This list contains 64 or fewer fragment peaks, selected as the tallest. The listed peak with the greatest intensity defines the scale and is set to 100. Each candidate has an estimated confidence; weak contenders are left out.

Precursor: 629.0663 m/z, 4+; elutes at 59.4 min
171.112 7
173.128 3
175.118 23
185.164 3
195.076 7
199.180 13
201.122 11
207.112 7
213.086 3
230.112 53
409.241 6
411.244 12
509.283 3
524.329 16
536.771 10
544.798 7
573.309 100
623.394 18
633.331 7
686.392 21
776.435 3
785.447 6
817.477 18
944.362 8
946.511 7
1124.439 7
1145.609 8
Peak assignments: {"175.118": "y1 +R", "411.244": "y3 +HV", "524.329": "y4 +L", "623.394": "y5 +V", "817.477": "y7 +GH", "409.241": "y7^2", "946.511": "y8 +E", "509.283": "y9^2 +A", "544.798": "y10^2 +A", "1145.609": "y11 +G", "573.309": "y11^2", "686.392": "y13^2 +LL", "785.447": "y15^2 +PT", "230.112": "b2 +TQ", "944.362": "b8", "776.435": "y15-H2O^2", "213.086": "b2-NH3", "1124.439": "b10-H2O", "171.112": "int(LG)"}
Top hit: TQYSFSDDPTLLGAAEGHVLHVR, almost certain
Mods: none
Molecular formula: C111H169N31O36
Precursor error: +0.6 ppm
Share of listed intensity explained: 84%
Bond coverage: 12 of 22
Observed mass: 2512.236 Da
Order taken from the database: T1-Q2, Y3-D8, P9-T10, G17-H18, H21-V22

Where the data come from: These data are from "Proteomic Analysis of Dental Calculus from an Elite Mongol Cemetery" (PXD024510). Sample conditions: organism: Homo sapiens; material: dental calculus (archaeological); extract: SP3 protein extraction, trypsin digest. Proteins were digested with trypsin. Data were collected on Q Exactive.